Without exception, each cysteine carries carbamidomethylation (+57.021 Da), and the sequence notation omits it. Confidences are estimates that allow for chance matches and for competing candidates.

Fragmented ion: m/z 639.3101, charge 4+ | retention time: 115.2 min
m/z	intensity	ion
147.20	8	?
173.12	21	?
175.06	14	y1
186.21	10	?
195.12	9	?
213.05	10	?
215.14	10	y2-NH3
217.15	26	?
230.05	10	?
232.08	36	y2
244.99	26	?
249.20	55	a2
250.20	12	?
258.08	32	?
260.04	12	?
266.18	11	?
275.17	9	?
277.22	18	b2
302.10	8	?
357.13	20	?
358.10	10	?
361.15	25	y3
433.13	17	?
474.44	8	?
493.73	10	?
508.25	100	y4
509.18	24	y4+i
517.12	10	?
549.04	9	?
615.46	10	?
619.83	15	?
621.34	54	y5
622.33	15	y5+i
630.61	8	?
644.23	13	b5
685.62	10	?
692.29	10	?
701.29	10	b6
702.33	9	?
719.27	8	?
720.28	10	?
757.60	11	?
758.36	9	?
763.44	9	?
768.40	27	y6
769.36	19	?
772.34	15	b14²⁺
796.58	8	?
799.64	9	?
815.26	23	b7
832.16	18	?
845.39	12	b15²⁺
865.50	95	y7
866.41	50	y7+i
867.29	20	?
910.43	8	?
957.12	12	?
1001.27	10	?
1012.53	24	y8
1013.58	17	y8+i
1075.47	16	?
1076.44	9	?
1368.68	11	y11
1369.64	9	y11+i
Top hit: LYTEHGNGEGKPCVFPFIFEGR (confident, 99%)
Modifications: only the fixed ones | Monoisotopic mass: 2553.2111 Da | Precursor mass error: +0.1 ppm | Cleavages seen: 13 of 21 | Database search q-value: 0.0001 | Protein: Matrix metalloproteinase-9 (Mmp9, P41245) | Neutral mass: 2553.211 Da | Order not fixed by the main ion series: L1-Y2, T3-H5, G8-K11, P12-V14

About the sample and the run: The sample is from Mus musculus. Proteins were digested with trypsin. Fragment masses are of low resolution, good to about 0.5 m/z.